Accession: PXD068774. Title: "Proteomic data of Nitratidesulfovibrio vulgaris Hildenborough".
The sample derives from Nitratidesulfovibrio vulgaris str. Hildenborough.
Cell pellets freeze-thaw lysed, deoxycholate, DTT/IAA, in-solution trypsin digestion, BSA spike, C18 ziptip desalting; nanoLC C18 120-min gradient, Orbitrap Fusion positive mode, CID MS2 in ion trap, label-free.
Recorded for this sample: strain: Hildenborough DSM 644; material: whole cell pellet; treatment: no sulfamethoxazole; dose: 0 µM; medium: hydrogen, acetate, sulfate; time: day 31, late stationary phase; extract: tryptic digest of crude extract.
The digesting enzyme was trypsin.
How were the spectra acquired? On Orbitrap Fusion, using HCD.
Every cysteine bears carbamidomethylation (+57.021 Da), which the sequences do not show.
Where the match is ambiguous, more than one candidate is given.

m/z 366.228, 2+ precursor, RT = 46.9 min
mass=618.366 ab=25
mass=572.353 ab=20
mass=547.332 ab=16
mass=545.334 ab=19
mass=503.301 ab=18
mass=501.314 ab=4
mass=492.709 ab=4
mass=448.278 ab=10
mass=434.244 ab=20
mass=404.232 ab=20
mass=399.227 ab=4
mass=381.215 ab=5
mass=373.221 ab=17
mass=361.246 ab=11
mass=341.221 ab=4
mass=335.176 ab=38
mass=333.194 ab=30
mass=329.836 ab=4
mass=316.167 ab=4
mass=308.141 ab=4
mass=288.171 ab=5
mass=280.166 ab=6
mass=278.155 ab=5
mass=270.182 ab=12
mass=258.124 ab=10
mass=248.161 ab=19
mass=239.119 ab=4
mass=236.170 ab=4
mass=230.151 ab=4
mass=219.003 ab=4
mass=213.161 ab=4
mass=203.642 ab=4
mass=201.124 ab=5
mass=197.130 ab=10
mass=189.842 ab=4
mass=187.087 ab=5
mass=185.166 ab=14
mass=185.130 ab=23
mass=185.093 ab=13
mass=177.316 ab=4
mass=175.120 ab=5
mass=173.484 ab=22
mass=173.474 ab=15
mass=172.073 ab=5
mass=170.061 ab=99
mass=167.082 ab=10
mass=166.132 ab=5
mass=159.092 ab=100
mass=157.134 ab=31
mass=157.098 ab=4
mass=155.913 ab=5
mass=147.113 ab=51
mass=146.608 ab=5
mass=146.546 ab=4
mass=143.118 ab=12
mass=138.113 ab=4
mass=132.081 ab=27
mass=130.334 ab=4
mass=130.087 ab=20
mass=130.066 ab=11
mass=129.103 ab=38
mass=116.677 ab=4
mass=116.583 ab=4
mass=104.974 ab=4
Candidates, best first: {"LALVGMK": 0.99}
Mods: none
Monoisotopic mass: 730.4411 Da
Explained intensity: 31%
Species: Nitratidesulfovibrio vulgaris
Order not fixed by the main ion series: none
Peak assignments: y1 (147.113), y2 (278.155), y3 (335.176), y4 (434.244), y5 (547.332), y6 (618.366), b2 (185.130), y1-18 (129.103), y1-17 (130.087), a2 (157.134), int LVG (270.182), int ALVG (341.221)